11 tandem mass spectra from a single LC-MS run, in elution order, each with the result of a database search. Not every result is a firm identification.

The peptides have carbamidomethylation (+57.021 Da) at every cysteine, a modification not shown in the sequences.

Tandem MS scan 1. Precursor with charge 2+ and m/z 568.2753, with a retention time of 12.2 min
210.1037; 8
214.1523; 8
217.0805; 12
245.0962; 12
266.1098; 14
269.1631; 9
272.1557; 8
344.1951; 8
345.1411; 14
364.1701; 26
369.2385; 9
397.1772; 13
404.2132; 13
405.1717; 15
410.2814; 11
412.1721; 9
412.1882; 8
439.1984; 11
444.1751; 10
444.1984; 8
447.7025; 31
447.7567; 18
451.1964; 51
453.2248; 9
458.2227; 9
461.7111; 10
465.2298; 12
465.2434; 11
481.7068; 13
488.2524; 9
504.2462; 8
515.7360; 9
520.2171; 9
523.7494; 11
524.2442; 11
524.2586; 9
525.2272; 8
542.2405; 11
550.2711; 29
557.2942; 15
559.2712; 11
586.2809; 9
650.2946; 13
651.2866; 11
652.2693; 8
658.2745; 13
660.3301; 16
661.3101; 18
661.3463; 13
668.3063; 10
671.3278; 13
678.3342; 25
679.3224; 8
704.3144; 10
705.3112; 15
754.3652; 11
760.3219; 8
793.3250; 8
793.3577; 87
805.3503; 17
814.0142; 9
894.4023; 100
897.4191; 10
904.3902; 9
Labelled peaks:
- y3, 364.1701
- y4, 451.1964
- y5, 550.2711
- y6, 678.3342
- y7, 793.3577
- y7 2+, 397.1772
- y8, 894.4023
- y8 2+, 447.7025
- y9 2+, 504.2462
- b5, 458.2227
- b6, 586.2809
- b10 2+, 523.7494
- y6-H2O, 660.3301
- y6-NH3, 661.3101
- y8-NH3 2+, 439.1984
- y10-NH3 2+, 524.2442
- b8-H2O, 754.3652
- a3, 214.1523
- p-H2O 2+, 559.2712
- TD internal, 217.0805
- TDQ internal, 345.1411
Assignment: AGLTDQVSHHA, 99%
Mass error: -5.0 ppm; Intensity explained: 52%; Bond coverage: 8 of 10; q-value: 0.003; Organism: Homo sapiens

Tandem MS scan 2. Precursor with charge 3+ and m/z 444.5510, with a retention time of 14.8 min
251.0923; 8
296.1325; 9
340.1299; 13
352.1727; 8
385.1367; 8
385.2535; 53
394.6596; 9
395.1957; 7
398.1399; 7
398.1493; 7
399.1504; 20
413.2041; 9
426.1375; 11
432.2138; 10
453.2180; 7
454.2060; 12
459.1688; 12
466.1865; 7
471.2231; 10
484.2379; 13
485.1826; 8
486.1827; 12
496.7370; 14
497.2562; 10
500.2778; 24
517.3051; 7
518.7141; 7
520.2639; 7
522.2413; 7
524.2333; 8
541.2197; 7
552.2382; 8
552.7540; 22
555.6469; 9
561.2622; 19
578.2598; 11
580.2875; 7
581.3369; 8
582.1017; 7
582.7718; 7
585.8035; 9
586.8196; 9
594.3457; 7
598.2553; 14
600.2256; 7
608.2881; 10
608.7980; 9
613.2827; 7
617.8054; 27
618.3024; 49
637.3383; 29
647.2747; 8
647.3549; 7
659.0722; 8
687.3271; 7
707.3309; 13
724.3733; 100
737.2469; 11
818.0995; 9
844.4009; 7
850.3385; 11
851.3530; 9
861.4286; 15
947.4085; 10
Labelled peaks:
- y3, 385.2535
- y4, 500.2778
- y5, 637.3383
- y6, 724.3733
- y7, 861.4286
- y8 2+, 496.7370
- y9 2+, 561.2622
- y10 2+, 617.8054
- b4, 471.2231
- b5, 608.2881
- b8, 947.4085
- y7-NH3, 844.4009
- y9-NH3 2+, 552.7540
- y10-H2O 2+, 608.7980
- b4-H2O, 453.2180
- a5, 580.2875
- EMH internal, 398.1493
- EMHS internal, 485.1826
Assignment: PIEMHSHDPLR, 99%
Mass error: -10.5 ppm; Intensity explained: 45%; Bond coverage: 8 of 10; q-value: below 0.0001; Organism: Homo sapiens

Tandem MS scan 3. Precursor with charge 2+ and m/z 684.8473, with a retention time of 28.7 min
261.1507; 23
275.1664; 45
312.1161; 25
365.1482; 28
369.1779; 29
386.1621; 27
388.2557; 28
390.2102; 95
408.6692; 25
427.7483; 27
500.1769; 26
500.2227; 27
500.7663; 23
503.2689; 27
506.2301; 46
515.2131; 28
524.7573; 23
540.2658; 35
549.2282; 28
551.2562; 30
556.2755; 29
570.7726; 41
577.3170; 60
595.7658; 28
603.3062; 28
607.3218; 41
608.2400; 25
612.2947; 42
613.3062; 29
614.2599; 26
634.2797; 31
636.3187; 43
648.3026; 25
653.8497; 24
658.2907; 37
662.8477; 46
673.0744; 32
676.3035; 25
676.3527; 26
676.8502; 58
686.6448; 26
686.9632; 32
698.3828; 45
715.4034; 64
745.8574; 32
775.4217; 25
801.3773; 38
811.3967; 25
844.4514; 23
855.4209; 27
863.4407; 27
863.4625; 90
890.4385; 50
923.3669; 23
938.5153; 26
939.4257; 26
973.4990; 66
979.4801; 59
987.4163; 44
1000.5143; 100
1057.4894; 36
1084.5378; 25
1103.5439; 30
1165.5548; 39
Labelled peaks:
- y3, 390.2102
- y8, 863.4625
- y9, 1000.5143
- y9 2+, 500.7663
- y12 2+, 636.3187
- b4, 369.1779
- b5, 506.2301
- b10, 979.4801
- b11, 1165.5548
- y10-H2O 2+, 556.2755
- b7-H2O, 676.3035
- b9-H2O, 890.4385
Assignment: PAAEHSTITAWGK, 65%

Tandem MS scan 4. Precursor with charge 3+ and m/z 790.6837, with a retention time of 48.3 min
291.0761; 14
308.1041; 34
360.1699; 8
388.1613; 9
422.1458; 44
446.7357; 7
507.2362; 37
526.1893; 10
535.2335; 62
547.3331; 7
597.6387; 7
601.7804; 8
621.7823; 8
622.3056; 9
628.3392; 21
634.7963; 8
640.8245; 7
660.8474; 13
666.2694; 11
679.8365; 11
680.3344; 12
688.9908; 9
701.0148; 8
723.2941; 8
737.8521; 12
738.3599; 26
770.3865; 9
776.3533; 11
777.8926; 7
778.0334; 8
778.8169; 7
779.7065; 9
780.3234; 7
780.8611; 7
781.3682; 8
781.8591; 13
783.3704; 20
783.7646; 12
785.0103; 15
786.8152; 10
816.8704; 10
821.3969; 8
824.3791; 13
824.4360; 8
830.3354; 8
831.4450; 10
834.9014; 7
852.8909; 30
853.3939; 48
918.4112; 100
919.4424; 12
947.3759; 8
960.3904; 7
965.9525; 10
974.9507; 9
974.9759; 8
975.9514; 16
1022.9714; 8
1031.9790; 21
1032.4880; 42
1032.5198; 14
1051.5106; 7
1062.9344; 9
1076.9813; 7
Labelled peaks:
- y12 2+, 679.8365
- y14 2+, 780.8611
- y15 2+, 824.3791
- y16 2+, 852.8909
- y17 2+, 918.4112
- y18 2+, 974.9507
- y19 2+, 1031.9790
- b2, 308.1041
- b3, 422.1458
- b4, 535.2335
- b5, 666.2694
- b6, 723.2941
- b19 2+, 1062.9344
- y18-H2O 2+, 965.9525
- y19-H2O 2+, 1022.9714
- b15-H2O 2+, 830.3354
- b17-H2O 2+, 947.3759
- a4, 507.2362
- p-NH3 3+, 785.0103
- CNI internal, 388.1613
- y12 2+ M+1, 680.3344
- y14 2+ M+1, 781.3682
- y16 2+ M+1, 853.3939
- y19 2+ M+1, 1032.4880
Assignment: FCNIMGSSN(+0.98)GVDQEHFSNVVK, 80% or FCNIMGSSNGVDQEHFSN(+0.98)VVK, 10%
Organism: Homo sapiens

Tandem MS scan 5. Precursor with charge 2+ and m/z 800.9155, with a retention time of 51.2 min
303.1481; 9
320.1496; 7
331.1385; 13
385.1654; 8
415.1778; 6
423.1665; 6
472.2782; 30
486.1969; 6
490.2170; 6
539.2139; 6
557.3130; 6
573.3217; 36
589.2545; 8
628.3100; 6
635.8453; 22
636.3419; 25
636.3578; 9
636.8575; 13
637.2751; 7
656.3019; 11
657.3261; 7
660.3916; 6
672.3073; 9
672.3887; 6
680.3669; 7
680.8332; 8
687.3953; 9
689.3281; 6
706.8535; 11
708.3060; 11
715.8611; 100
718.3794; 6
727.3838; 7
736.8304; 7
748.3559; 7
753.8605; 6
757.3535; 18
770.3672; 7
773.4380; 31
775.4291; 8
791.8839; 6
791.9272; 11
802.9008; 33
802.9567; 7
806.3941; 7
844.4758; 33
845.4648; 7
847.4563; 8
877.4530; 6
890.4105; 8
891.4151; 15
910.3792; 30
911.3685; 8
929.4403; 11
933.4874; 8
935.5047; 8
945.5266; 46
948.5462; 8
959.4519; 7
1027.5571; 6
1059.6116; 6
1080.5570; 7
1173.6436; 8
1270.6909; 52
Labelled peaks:
- y4, 472.2782
- y5, 573.3217
- y6, 672.3887
- y7, 773.4380
- y8, 844.4758
- y9, 945.5266
- y11, 1173.6436
- y12, 1270.6909
- y12 2+, 635.8453
- y13 2+, 715.8611
- b3, 331.1385
- b6, 656.3019
- b7, 757.3535
- b9, 929.4403
- y13-H2O 2+, 706.8535
- a3, 303.1481
- a6, 628.3100
- CPDI internal, 486.1969
- y12 2+ M+1, 636.3419
Assignment: AVCPDITATVTPDLK, 99%
Mass error: -0.9 ppm; Intensity explained: 55%; Bond coverage: 9 of 14; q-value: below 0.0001; Organism: Homo sapiens

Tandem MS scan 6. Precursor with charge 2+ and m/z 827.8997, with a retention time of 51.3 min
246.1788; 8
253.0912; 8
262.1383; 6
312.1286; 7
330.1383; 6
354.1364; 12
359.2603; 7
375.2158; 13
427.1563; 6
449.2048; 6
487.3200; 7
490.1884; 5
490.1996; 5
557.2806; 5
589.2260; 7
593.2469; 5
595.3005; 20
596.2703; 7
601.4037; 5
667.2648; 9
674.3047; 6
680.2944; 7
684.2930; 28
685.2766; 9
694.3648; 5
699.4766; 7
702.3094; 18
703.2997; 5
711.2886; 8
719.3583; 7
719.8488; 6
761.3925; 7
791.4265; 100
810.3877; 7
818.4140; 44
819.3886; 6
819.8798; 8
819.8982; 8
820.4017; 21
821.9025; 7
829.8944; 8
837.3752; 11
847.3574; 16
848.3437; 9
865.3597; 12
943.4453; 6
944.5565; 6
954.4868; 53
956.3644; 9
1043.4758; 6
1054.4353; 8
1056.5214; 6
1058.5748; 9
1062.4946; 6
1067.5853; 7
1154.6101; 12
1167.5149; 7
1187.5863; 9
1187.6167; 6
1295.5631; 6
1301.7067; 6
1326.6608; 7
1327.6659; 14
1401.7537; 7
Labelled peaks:
- y2, 246.1788
- y3, 359.2603
- y4, 487.3200
- y6, 699.4766
- y9, 1058.5748
- y10, 1187.6167
- y12, 1401.7537
- b2, 253.0912
- b3, 354.1364
- b5, 596.2703
- b6, 711.2886
- b9, 1054.4353
- b10, 1167.5149
- b11, 1295.5631
- y13-NH3 2+, 761.3925
- p-H2O 2+, 818.4140
Assignment: DHTLEDEDVIQIVK at M+1, 55%

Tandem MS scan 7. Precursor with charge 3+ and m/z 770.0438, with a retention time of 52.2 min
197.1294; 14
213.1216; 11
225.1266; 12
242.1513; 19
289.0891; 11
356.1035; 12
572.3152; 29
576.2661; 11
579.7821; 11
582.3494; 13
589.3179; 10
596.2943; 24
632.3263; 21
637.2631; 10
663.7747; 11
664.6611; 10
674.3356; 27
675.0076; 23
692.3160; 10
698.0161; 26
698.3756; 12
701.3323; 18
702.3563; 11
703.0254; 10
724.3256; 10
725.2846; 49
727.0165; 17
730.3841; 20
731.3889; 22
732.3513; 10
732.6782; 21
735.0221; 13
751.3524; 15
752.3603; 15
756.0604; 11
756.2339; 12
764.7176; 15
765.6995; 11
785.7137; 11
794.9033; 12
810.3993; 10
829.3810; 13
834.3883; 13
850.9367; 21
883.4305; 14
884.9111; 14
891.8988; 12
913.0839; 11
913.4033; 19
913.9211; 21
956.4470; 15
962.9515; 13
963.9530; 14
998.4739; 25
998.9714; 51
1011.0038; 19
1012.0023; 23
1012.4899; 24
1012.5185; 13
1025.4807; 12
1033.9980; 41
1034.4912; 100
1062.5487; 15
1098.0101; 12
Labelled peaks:
- y5, 572.3152
- y7, 730.3841
- y12 2+, 701.3323
- y14 2+, 834.3883
- y15 2+, 884.9111
- y16 2+, 913.4033
- y17 2+, 962.9515
- y18 2+, 998.4739
- y19 2+, 1033.9980
- y20 2+, 1098.0101
- y20 3+, 732.3513
- b2, 242.1513
- b11 2+, 596.2943
- y12-H2O 2+, 692.3160
- y19-NH3 2+, 1025.4807
- b2-NH3, 225.1266
- y18 2+ M+1, 998.9714
- y19 2+ M+1, 1034.4912
Assignment: LQAAVGTHEHFNSWSAGFVIH, 99%
Mass error: -3.9 ppm; Intensity explained: 38%; Bond coverage: 11 of 20; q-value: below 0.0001; Organism: Homo sapiens

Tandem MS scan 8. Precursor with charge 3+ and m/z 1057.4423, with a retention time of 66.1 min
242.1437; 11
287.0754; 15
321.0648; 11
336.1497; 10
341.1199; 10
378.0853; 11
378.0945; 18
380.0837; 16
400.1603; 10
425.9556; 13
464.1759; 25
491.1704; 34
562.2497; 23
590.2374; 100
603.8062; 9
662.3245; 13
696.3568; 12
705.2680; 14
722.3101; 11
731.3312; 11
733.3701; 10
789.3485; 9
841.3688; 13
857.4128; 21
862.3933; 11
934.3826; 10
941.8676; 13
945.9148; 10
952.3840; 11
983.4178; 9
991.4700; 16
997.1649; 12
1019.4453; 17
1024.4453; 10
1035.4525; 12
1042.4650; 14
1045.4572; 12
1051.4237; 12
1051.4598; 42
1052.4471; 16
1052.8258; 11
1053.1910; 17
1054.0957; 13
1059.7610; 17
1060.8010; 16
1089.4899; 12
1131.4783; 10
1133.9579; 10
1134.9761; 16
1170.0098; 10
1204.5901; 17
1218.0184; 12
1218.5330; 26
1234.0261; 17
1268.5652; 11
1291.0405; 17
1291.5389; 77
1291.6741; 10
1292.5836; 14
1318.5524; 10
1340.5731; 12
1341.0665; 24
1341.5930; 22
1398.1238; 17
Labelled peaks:
- y10, 1268.5652
- y16 2+, 983.4178
- y18 2+, 1133.9579
- y22 2+, 1291.0405
- y23 2+, 1340.5731
- b2, 321.0648
- b3, 378.0945
- b4, 491.1704
- b5, 590.2374
- b6, 705.2680
- b23 2+, 1318.5524
- y7-NH3, 862.3933
- y15-H2O 2+, 945.9148
- p-H2O 3+, 1051.4598
- y23 2+ M+1, 1341.0665
Assignment: CCGLVN(+0.98)GAADWGNNFQHYPELCACLDK, 45% or CCGLVNGAADWGNNFQ(+0.98)HYPELCACLDK, 15% or CCGLVNGAADWGN(+0.98)NFQHYPELCACLDK, 15% or CCGLVNGAADWGNN(+0.98)FQHYPELCACLDK, 15%
Organism: Homo sapiens

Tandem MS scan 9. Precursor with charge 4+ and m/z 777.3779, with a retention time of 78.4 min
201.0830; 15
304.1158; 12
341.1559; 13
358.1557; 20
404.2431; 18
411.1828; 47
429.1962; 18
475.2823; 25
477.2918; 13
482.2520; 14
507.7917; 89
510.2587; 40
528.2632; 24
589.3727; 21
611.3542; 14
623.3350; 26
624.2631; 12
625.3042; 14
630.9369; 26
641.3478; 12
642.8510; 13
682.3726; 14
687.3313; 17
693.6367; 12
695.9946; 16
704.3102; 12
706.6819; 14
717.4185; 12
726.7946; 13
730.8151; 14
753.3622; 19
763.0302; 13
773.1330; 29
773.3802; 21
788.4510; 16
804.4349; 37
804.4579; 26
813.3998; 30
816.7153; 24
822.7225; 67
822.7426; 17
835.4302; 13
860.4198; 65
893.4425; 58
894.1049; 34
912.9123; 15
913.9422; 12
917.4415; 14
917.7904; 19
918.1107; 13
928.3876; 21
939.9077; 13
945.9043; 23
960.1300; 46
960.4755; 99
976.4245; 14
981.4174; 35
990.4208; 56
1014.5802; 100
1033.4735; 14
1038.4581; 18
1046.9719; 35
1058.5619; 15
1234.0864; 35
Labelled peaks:
- y4, 404.2431
- y5, 475.2823
- y7, 717.4185
- y8, 804.4349
- y10, 1014.5802
- y10 2+, 507.7917
- y23 3+, 822.7225
- y24 3+, 860.4198
- y25 3+, 893.4425
- y27 3+, 960.1300
- b3, 358.1557
- b4, 429.1962
- b5, 528.2632
- b6, 641.3478
- b18 2+, 990.4208
- b19 2+, 1046.9719
- b4-H2O, 411.1828
- b5-H2O, 510.2587
- b6-H2O, 623.3350
- b17-H2O 2+, 945.9043
- b18-H2O 2+, 981.4174
- b19-NH3 2+, 1038.4581
- p-NH3 4+, 773.1330
- p-NH3 4+ M+1, 773.3802
Assignment: EVEAVIPDHCIFASNTSALPISEIAAVSK with a calcium ion in place of two protons (+37.947 Da) (unlocalised), 40%

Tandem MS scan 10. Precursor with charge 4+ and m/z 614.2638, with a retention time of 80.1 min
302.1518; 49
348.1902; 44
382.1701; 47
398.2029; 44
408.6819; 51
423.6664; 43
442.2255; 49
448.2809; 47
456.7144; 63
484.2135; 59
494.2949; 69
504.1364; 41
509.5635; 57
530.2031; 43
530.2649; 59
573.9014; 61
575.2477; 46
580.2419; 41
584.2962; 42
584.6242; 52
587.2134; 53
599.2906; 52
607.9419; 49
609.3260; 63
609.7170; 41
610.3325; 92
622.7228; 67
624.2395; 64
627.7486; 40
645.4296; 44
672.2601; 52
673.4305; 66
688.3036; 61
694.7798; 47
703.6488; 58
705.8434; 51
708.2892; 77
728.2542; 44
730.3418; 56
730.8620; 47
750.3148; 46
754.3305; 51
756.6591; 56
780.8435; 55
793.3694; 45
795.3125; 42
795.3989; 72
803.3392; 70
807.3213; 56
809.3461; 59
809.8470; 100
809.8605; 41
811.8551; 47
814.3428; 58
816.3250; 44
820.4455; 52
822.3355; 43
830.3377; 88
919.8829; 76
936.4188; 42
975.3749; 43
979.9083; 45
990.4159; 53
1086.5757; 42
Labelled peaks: no ion series assigned
Assignment: not identified

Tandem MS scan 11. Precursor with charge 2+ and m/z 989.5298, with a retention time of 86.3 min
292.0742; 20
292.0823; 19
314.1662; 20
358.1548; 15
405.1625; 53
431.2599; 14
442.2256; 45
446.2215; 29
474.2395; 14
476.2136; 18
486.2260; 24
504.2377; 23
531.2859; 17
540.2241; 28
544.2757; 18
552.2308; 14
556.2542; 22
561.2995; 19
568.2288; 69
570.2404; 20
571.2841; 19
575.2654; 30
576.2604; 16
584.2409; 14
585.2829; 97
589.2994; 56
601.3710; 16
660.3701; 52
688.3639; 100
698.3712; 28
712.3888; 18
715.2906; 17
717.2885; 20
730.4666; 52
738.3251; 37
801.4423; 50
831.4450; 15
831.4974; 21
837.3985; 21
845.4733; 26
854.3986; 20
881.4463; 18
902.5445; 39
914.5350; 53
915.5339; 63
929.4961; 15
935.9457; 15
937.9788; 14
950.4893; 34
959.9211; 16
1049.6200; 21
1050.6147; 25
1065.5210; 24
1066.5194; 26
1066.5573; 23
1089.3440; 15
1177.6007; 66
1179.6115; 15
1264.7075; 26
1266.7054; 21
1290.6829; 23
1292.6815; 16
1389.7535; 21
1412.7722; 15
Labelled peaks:
- y4, 446.2215
- y5, 575.2654
- y6, 738.3251
- y7, 837.3985
- y8, 950.4893
- y10, 1177.6007
- y11, 1290.6829
- y12, 1389.7535
- b3, 314.1662
- b4, 442.2256
- b5, 589.2994
- b6, 688.3639
- b7, 801.4423
- b8, 914.5350
- b5-H2O, 571.2841
- a5, 561.2995
- a6, 660.3701
- AEQF internal, 476.2136
Assignment: LAEQFVLLNLVYET(-18.01)TDK, 30% or LAEQFVLLNLVYETT(-18.01)DK, 30% or LAEQFVLLNLVYETTD(-18.01)K, 25%
Organism: Homo sapiens

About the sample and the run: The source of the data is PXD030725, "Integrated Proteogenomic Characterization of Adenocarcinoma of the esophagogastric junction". Material from Homo sapiens was analysed. Experimental condition: material: esophagogastric junction tissue. Enzyme used for proteolysis: trypsin. These spectra were measured on autoflex.